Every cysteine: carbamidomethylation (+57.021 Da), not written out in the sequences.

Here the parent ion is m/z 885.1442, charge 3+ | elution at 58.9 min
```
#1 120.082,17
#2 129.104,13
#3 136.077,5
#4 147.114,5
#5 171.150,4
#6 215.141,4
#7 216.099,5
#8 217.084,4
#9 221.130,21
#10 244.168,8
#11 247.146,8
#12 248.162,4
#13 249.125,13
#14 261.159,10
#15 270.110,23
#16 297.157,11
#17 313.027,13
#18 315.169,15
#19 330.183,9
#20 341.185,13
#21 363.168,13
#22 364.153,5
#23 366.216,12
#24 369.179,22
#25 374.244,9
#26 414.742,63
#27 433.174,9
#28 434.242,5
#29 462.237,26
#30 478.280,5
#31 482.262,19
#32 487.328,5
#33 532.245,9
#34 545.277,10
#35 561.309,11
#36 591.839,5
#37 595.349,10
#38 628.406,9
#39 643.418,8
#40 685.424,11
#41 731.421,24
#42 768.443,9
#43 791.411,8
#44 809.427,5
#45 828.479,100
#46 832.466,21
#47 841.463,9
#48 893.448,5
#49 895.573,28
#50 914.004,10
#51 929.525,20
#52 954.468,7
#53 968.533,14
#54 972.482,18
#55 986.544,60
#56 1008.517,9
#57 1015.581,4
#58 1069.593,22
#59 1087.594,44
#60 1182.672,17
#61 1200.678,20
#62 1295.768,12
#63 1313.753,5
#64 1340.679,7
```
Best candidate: VSQFVTFYPGDVILTGTPPGVGVFR, 0.99
PTMs: none
Calculated mass: 2652.3952 Da
Precursor mass error: +5.9 ppm
Peak identities: 828.479 y_8 | 414.742 y_8^2 | 986.544 y_10 | 1087.594 y_11 | 462.237 b_4 | 731.421 y_7 | 270.110 PGD internal | 1069.593 y_11-18 | 369.179 PGDV internal | 832.466 y_17-18^2 | 221.130 TF-28 internal | 929.525 y_9 | 1200.678 y_12 | 482.262 PGDVI internal | 972.482 b_8 | 120.082 immonium F | 1182.672 y_12-18 | 315.169 b_3 | 968.533 y_10-18 | 249.125 TF internal | 363.168 SQF internal | 1295.768 y_13-18 | 366.216 y_7^2 | 297.157 b_3-18 | 561.309 b_5 | 914.004 y_18-18^2 | 595.349 PGDVIL internal | 841.463 y_17^2 | 433.174 YPGD internal | 791.411 b_7-18 | 247.146 FV internal | 954.468 b_8-18 | 216.099 SQ internal | 136.077 immonium Y | 809.427 b_7 | 591.839 y_12-18^2 | 434.242 a_4 | 1313.753 y_13 | 478.280 y_4 | 215.141 LT internal

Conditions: The biological source of the sample is Homo sapiens. The peptide ions were fragmented by HCD.